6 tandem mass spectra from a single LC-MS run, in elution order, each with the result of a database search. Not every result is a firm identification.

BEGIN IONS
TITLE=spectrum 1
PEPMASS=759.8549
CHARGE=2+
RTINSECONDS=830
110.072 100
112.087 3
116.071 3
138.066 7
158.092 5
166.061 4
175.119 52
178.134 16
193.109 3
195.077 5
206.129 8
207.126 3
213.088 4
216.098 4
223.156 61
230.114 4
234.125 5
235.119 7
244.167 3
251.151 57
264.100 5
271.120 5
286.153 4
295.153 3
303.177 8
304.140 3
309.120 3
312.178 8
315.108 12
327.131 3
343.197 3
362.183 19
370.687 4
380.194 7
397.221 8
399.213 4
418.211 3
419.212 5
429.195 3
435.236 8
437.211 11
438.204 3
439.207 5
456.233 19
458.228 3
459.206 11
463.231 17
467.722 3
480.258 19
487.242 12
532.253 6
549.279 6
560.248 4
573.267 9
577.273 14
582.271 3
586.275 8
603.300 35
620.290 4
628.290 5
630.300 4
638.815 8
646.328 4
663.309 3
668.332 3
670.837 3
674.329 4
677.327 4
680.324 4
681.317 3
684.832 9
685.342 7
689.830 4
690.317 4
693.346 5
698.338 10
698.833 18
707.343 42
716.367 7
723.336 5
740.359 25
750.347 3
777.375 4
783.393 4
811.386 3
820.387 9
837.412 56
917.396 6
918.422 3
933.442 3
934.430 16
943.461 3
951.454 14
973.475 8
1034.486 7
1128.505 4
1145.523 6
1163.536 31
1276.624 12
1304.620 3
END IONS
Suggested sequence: HLEM[Carbamidomethyl]NPHFGSHR
Certainty: likely
Annotated peaks:
y1: 175.119
y2: 312.178
y3: 399.213
y4: 456.233
y5: 603.300
y6: 740.359
y6^2+: 370.687
y7: 837.412
y7^2+: 419.212
y8: 951.454
b2: 251.151
b3: 380.194
y1-NH3: 158.092
y2-NH3: 295.153
y4-NH3: 439.207
y5-NH3: 586.275
y6-NH3: 723.336
y7-NH3: 820.387
y8-H2O: 933.442
y8-NH3: 934.430
y8-NH3^2+: 467.722
b3-H2O: 362.183
a2: 223.156
int(PH-CO): 207.126
int(PH): 235.119
Imm-H: 110.072
Imm-R-NH3: 112.087

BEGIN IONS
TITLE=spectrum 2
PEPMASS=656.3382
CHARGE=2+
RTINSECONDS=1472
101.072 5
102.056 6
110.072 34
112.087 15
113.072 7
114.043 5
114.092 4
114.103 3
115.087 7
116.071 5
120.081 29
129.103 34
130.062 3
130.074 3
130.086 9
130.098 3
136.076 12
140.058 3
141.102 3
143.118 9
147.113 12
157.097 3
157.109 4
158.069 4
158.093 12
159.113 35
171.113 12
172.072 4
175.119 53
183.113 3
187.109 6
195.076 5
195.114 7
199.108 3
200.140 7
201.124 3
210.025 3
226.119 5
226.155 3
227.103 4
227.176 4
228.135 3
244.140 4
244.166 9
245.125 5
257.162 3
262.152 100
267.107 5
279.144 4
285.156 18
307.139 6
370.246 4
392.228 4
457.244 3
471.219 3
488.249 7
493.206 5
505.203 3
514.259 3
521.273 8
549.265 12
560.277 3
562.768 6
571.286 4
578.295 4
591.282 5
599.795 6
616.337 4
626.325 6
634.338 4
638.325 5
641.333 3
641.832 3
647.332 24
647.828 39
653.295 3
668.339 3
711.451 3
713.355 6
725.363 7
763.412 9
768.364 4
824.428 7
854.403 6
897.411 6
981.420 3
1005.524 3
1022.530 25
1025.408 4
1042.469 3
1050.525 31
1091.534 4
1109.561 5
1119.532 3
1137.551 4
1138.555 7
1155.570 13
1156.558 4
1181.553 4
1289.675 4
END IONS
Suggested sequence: LGNIEFKPESR with a sodium ion in place of a proton (+21.982 Da) (unlocalised)
Certainty: very likely
Annotated peaks:
y1: 175.119
y2: 262.152
y4: 488.249
y5: 616.337
y6: 763.412
y8^2+: 514.259
y9^2+: 571.286
y10^2+: 599.795
b2: 171.113
b3: 285.156
b5: 549.265
b7: 824.428
b9: 1050.525
b10: 1137.551
y1-H2O: 157.109
y1-NH3: 158.093
y2-H2O: 244.140
y2-NH3: 245.125
y4-NH3: 471.219
y7-NH3: 897.411
y9-NH3^2+: 562.768
y10-NH3: 1181.553
y10-NH3^2+: 591.282
b10-H2O^2+: 560.277
a2: 143.118
a3: 257.162
a5: 521.273
a9: 1022.530
a10: 1109.561
p-H2O^2+: 647.332
p-NH3^2+: 647.828
int(GN): 172.072
int(PE-CO): 199.108
int(NI-CO): 200.140
int(KP): 226.155
int(PE): 227.103
int(NI): 228.135
Imm-E: 102.056
Imm-R-NH3: 112.087
Imm-F: 120.081

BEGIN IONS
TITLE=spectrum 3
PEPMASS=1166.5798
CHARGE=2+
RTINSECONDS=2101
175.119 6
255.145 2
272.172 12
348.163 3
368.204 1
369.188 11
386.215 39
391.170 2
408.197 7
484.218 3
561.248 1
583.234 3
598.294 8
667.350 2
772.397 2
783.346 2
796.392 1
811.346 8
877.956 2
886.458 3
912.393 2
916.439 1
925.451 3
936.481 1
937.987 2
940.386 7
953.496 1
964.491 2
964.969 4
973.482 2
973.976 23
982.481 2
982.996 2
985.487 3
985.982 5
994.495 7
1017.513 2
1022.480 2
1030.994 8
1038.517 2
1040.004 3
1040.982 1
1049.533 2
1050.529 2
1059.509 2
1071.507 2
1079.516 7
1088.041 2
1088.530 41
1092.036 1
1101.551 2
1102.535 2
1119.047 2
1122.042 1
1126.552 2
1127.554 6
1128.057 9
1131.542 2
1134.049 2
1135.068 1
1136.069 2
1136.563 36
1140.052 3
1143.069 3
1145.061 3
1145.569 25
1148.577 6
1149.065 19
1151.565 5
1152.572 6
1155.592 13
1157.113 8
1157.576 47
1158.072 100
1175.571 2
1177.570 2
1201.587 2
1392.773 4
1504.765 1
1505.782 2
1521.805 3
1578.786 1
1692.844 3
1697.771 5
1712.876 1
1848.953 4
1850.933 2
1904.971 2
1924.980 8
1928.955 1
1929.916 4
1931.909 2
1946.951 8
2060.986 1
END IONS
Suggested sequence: unassigned

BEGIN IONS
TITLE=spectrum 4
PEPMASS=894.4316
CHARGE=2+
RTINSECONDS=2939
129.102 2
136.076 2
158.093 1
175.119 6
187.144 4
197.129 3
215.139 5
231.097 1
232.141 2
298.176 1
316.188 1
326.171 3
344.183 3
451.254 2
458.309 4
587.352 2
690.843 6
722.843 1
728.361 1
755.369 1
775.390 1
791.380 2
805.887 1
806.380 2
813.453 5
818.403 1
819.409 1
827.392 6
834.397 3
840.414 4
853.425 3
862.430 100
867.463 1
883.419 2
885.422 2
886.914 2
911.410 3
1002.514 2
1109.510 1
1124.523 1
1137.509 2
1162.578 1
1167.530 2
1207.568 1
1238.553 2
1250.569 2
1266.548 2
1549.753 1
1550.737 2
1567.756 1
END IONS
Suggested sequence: ITELM[Oxidation]GYEPEELLGR, carrying a sodium ion in place of a proton (+21.982 Da) at an undetermined site
Certainty: very likely
Annotated peaks:
y1: 175.119
y2: 232.141
y4: 458.309
y5: 587.352
y7: 813.453
y12^2+: 722.843
b2: 215.139
b3: 344.183
y1-NH3: 158.093
y10-NH3: 1167.530
y12-CH4SO^2+: 690.843
b2-H2O: 197.129
b3-H2O: 326.171
b7-H2O: 806.380
b8-CH4SO: 911.410
b10-CH4SO: 1137.509
b11-CH4SO: 1266.548
a2: 187.144
a3: 316.188
p-CH4SO^2+: 862.430
p-H2O^2+: 885.422
Imm-Y: 136.076

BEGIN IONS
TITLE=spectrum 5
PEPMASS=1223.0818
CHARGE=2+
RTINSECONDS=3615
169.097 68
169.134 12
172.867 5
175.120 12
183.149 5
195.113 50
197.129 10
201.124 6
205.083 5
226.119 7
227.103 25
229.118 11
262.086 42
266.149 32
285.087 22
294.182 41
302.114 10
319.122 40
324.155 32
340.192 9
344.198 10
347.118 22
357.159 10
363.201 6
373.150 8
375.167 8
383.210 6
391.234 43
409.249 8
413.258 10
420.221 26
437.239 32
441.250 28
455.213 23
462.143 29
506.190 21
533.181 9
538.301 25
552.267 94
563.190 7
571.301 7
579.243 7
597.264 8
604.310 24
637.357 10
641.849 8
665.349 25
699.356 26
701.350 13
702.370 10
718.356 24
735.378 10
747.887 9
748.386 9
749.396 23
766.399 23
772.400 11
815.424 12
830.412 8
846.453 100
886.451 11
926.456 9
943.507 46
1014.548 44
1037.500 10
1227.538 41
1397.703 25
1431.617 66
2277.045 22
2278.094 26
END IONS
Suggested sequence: APPPVFYNKPPEIDITC[Carbamidomethyl]WDAD
Certainty: likely
Annotated peaks:
y2: 205.083
y4: 506.190
y12: 1431.617
y19: 2277.045
b2: 169.097
b3: 266.149
b4: 363.201
b7: 772.400
b8: 886.451
b9: 1014.548

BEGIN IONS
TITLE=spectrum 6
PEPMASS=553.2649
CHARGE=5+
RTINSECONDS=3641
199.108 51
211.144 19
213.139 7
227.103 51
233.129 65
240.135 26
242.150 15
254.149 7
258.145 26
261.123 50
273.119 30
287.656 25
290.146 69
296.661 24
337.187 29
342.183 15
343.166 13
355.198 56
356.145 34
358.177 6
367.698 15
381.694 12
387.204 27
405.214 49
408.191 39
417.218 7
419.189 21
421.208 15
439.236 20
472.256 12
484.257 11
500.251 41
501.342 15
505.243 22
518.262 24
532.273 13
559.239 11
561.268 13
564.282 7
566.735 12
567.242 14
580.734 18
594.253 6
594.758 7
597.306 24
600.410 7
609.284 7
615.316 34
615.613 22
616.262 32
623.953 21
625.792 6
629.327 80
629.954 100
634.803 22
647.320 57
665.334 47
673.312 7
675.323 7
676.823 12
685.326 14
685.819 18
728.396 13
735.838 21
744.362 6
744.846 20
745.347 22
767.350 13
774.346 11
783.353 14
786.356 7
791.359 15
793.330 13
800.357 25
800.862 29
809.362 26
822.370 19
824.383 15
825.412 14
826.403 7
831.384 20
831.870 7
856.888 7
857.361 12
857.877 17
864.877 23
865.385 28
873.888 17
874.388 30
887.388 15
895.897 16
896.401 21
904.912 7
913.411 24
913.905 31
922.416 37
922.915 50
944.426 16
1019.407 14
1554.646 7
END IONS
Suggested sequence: no reliable match

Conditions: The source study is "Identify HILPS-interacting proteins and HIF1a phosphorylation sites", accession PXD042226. Origin (species): Homo sapiens. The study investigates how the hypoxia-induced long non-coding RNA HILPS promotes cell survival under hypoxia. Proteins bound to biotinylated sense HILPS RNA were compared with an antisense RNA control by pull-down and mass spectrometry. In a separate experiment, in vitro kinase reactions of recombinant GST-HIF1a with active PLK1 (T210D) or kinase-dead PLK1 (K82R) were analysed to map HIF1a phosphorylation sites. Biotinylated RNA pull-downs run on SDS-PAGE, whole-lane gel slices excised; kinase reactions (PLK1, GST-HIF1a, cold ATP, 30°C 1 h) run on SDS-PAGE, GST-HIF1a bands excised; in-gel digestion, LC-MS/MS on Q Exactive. Sample details: material: in vitro kinase reaction (recombinant GST-HIF1a); treatment: kinase: PLK1 T210D (active). Cleavage enzyme: trypsin. Instrument used: Q Exactive. Fragmentation used: HCD.